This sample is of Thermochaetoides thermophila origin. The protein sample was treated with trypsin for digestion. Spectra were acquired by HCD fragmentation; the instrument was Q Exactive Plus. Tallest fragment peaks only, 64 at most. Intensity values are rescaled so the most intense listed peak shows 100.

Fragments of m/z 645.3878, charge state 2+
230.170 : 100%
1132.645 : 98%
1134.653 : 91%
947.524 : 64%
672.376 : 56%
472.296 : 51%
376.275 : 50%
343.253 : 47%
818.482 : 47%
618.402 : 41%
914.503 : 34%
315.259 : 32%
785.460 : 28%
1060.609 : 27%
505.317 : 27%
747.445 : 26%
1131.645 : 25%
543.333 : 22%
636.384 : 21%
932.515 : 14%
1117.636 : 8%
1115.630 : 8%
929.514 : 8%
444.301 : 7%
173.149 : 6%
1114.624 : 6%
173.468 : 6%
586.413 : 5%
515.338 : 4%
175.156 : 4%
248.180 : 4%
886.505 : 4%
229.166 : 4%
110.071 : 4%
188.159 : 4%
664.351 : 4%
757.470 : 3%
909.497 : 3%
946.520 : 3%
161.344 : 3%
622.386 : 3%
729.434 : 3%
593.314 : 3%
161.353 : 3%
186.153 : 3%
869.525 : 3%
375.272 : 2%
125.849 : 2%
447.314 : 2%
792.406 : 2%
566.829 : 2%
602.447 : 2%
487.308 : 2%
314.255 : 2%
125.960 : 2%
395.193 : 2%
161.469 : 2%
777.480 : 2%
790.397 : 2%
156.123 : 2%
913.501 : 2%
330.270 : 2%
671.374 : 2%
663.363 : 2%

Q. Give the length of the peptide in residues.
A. 7 amino acid residues.

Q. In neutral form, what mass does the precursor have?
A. Using (m/z − 1.00728) × 2, the mass is 1288.761 Da.

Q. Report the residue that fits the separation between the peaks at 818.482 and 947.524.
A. Observed difference: 129.042. Matching residue: glutamate (E). Residue mass: 129.043.

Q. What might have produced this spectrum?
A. [TMT6plex]-IEAELEK[TMT6plex], probability 0.85; [TMT6plex]-LEAELEK[TMT6plex], probability 0.10

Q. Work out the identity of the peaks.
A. {"230.170": "cleaved tag", "947.524": "y6", "672.376": "b4", "472.296": "b2", "376.275": "y1", "343.253": "b1", "818.482": "y5", "618.402": "y3", "914.503": "b6", "315.259": "a1", "785.460": "b5", "505.317": "y2", "747.445": "y4", "543.333": "b3", "636.384": "precursor-18^2+", "929.514": "y6-18", "444.301": "a2", "515.338": "a3", "886.505": "a6", "757.470": "a5", "729.434": "y4-18", "487.308": "y2-18"}

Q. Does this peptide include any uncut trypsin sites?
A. None.